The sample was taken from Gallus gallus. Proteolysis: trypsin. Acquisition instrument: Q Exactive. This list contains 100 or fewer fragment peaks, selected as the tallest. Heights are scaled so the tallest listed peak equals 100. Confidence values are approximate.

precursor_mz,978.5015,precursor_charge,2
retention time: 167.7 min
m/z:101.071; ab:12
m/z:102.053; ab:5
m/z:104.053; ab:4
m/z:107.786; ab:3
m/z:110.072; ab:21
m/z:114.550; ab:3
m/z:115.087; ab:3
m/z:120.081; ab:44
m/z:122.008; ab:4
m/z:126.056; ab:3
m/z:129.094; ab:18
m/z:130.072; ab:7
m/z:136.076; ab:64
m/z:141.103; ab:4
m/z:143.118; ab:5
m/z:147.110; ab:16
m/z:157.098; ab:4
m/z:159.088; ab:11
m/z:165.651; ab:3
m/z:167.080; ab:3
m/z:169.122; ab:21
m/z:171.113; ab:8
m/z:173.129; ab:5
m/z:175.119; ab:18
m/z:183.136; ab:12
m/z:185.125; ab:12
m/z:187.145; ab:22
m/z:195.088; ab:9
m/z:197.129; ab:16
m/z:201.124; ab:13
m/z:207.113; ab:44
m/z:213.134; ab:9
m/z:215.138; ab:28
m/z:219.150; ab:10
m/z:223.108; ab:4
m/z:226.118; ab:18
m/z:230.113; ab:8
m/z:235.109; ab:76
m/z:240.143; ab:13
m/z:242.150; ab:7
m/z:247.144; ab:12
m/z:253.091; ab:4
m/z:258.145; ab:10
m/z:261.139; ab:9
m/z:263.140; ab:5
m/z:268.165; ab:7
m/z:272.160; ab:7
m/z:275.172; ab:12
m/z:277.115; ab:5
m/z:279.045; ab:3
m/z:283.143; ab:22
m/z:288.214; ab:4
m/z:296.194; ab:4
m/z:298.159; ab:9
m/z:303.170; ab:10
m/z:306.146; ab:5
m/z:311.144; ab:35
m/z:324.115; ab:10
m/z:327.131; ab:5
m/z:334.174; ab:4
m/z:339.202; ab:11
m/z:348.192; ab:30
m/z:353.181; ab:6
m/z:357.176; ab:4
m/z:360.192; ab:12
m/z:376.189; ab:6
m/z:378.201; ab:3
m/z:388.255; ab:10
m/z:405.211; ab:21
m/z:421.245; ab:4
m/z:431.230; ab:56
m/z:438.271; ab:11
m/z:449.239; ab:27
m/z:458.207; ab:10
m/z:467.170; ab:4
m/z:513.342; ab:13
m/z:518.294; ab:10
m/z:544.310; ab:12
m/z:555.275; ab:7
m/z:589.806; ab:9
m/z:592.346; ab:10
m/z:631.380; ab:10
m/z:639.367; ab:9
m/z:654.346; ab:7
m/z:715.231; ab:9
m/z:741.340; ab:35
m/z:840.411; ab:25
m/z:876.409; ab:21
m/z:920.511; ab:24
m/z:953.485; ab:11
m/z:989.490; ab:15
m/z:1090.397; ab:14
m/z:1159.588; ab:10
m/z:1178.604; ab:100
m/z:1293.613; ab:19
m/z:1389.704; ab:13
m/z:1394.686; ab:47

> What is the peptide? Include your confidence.
AYLTITDPQLVC(mmts)GFLQK
Estimated probability: 0.99

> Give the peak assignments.
101.071 -> immonium Q | 120.081 -> immonium F | 136.076 -> immonium Y | 147.110 -> y1 | 187.145 -> LT-CO internal | 197.129 -> LT-H2O internal | 207.113 -> a2 | 215.138 -> LT internal | 226.118 -> PQ internal | 235.109 -> b2 | 242.150 -> QL internal | 258.145 -> y2-NH3 | 275.172 -> y2 | 339.202 -> PQL internal | 348.192 -> b3 | 360.192 -> YLT-H2O internal | 378.201 -> YLT internal | 388.255 -> y3 | 421.245 -> a4 | 431.230 -> b4-H2O | 438.271 -> PQLV internal | 449.239 -> b4 | 518.294 -> y4-NH3 | 544.310 -> b5-H2O | 589.806 -> y10^2 | 592.346 -> y5 | 741.340 -> y6 | 840.411 -> y7 | 953.485 -> y8 | 1178.604 -> y10 | 1394.686 -> y12

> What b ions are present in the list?
b2, b3 and b4.